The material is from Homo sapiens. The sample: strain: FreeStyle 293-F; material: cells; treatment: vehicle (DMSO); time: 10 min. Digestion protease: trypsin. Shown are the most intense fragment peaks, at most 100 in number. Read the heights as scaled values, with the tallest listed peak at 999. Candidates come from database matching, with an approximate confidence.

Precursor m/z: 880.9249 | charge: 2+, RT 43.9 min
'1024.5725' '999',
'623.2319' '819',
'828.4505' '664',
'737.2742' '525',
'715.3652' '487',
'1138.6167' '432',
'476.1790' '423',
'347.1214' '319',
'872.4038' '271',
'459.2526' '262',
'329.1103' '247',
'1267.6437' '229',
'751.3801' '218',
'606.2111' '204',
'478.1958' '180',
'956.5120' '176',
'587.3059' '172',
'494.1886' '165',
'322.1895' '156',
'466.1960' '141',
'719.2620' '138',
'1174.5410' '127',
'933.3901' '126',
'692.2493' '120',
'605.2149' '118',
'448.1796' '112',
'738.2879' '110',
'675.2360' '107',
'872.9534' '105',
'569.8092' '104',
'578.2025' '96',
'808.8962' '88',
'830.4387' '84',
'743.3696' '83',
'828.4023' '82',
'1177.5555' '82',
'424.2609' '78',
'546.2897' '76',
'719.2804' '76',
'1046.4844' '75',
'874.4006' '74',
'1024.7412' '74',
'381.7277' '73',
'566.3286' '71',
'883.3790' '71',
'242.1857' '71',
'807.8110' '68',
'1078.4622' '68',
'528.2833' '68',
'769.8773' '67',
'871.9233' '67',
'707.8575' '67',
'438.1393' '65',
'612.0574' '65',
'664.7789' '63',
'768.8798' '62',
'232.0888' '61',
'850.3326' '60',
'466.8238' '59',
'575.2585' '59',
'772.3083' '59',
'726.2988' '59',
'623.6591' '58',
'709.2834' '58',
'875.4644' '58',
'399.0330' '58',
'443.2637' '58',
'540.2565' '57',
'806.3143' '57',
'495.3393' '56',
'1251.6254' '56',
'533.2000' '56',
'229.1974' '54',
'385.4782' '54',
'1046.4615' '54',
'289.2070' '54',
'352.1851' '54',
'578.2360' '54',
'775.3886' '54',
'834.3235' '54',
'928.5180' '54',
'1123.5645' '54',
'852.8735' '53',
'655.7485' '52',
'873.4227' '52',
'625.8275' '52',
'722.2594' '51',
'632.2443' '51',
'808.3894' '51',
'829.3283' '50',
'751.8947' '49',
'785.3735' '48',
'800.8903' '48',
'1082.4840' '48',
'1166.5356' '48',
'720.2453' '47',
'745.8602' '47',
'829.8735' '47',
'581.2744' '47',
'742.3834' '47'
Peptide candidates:
1. [+57.0215]-SDSFENPVLQQHFR 0.90
Chemical formula: C77H113N23O25
Cleavages seen: 12 of 13
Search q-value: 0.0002
Protein: X-ray repair cross-complementing protein 6 (XRCC6, P12956)
Location: 475-488
Protein's organism: Homo sapiens
Neutral mass: 1759.835 Da
Peak labels:
- a2, 232.0888
- y2, 322.1895
- b3-H2O, 329.1103
- b3, 347.1214
- y3, 459.2526
- a4, 466.1960
- b4-H2O, 476.1790
- int. SFEN, 478.1958
- b4, 494.1886
- int. PVLQQ, 566.3286
- y9(2+), 569.8092
- y4, 587.3059
- b5-H2O, 605.2149
- b5, 623.2319
- y10-NH3(2+), 625.8275
- y11(2+), 707.8575
- a6, 709.2834
- y5, 715.3652
- b6-H2O, 719.2620
- b6-NH3, 720.2453
- b6, 737.2742
- y12-H2O(2+), 742.3834
- y12(2+), 751.3801
- y13(2+), 808.8962
- y6, 828.4505
- b7, 834.3235
- p-H2O(2+), 871.9233
- p-NH3(2+), 872.4038
- b8, 933.3901
- y8, 1024.5725
- b9, 1046.4844
- y9, 1138.6167
- b10, 1174.5410
- y10, 1267.6437